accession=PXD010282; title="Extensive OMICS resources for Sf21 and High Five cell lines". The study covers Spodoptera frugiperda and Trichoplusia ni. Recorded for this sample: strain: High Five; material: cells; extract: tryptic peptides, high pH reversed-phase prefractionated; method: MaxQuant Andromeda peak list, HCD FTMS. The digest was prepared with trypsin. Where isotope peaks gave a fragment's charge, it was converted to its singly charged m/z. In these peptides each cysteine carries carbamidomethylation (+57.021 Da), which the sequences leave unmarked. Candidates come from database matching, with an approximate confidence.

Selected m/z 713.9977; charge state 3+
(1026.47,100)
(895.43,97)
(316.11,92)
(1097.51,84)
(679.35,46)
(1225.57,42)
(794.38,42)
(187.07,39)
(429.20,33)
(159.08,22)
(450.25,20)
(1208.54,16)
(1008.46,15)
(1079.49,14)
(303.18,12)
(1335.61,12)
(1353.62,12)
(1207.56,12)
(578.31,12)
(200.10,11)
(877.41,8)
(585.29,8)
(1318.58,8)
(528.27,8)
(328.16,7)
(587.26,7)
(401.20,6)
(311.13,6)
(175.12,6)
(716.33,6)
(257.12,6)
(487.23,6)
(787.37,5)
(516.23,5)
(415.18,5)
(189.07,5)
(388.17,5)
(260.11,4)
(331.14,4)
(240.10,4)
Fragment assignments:
ion	m/z
y(1) +R	175.12
y(3) +GA	303.18
y(4) +F	450.25
y(5) +Q	578.31
y(6) +T	679.35
y(7) +D	794.38
y(8) +T	895.43
y(9) +M	1026.47
y(10) +A	1097.51
y(11) +Q	1225.57
y(12) +Q	1353.62
b(2) +DA	187.07
b(3) +E	316.11
b(4) +I	429.20
b(5) +V	528.27
b(6) +G	585.29
b(7) +M	716.33
b(8) +A	787.37
y(8)-18	877.41
y(9)-18	1008.46
y(10)-18	1079.49
y(11)-18	1207.56
y(11)-17	1208.54
y(12)-18	1335.61
a(2)	159.08
a(4)	401.20
internal GM	189.07
internal AQ	200.10
internal QQ	257.12
internal GMA	260.11
internal AQQ	328.16
internal MAQ	331.14
internal GMAQ	388.17
Potential peptides:
1. DAEIVGMAQQAMTDTQFGAR (0.99)
Modified residues: none | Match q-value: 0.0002 | Neutral mass: 2138.971 Da | Stretches of unproven order: D1-A2, G18-A19